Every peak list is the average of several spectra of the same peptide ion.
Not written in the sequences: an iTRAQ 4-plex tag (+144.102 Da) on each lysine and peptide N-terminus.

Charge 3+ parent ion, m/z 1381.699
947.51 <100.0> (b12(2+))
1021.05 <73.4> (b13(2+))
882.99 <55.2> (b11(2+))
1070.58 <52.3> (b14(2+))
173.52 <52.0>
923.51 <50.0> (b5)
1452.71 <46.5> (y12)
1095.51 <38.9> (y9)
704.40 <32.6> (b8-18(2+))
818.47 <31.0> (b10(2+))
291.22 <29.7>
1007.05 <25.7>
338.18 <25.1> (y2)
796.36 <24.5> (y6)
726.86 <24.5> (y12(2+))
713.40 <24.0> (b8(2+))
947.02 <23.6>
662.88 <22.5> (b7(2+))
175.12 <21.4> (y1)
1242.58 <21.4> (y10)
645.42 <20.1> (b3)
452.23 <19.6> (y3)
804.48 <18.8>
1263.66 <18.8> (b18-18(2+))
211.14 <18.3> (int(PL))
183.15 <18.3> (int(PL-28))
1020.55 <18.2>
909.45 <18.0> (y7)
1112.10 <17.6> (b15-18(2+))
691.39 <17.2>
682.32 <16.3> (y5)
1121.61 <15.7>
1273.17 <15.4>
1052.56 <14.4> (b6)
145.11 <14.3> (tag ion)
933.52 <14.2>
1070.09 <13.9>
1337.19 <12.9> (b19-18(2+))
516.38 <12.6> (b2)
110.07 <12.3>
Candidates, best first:
- KVEYDEKTPLEEFVTSESFPLFGEINTENYR	firm, 99%
Chemical formula: C180[13C]9H284N41[15N]3O60; Share of listed intensity explained: 77%; Residues whose order the peaks leave open: K1-V2, Y4-D5, P9-L10, T15-F19, P20-L21, G23-E24, T27-E28

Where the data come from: The sample derives from Plasmodium falciparum. Fragment ions were generated by HCD.